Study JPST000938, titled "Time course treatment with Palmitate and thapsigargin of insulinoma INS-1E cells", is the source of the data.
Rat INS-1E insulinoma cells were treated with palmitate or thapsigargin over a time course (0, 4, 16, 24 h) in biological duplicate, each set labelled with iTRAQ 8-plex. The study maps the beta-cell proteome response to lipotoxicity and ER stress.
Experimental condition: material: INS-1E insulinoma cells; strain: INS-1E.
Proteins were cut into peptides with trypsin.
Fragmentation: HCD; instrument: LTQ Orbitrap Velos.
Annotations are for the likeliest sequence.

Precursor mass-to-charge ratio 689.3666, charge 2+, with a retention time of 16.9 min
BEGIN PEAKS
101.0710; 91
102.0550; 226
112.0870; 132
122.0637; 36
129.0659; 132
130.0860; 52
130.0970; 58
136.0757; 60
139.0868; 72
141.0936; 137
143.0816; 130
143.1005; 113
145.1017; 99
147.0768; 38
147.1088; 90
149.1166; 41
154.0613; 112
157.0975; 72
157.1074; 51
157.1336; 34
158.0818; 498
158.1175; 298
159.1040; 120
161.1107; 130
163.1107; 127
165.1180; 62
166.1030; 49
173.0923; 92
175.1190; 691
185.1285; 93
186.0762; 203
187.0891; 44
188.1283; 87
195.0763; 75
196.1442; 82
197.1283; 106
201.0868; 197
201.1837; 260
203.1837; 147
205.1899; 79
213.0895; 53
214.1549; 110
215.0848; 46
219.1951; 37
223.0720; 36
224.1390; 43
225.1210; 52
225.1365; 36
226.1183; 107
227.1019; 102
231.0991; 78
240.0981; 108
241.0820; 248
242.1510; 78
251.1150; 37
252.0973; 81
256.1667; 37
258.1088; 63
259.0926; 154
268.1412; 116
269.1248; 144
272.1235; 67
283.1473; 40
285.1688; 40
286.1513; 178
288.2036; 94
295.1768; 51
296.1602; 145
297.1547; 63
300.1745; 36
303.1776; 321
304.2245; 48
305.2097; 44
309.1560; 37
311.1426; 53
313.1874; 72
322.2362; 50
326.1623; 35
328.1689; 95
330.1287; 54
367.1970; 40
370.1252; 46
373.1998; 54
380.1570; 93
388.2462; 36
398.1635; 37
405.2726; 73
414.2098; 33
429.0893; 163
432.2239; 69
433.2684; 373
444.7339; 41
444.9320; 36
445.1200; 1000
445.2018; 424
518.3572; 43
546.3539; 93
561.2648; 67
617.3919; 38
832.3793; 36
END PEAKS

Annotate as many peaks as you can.
imm. Q at 101.0710, imm. E at 102.0550, imm. R-NH3 at 112.0870, y1-H2O at 157.1074, y1 at 175.1190, y2-H2O at 285.1688, y2-NH3 at 286.1513, y2 at 303.1776, intact tag at 305.2097, a1 at 405.2726, y3-H2O at 414.2098, y3 at 432.2239, b1 at 433.2684, a2 at 518.3572, b2 at 546.3539, y4 at 561.2648, b3 at 617.3919, y7 at 832.3793

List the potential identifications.
[+304.2054]-QLAAEEEQR
Confidence in the match: very high
Not ruled out: none

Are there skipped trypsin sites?
It has none.

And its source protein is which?
Plectin (Plec, P30427, Rattus norvegicus), residues 2114 to 2122.

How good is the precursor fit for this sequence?
The calculated m/z equals 689.3674; accordingly, the error equals -1.2 ppm.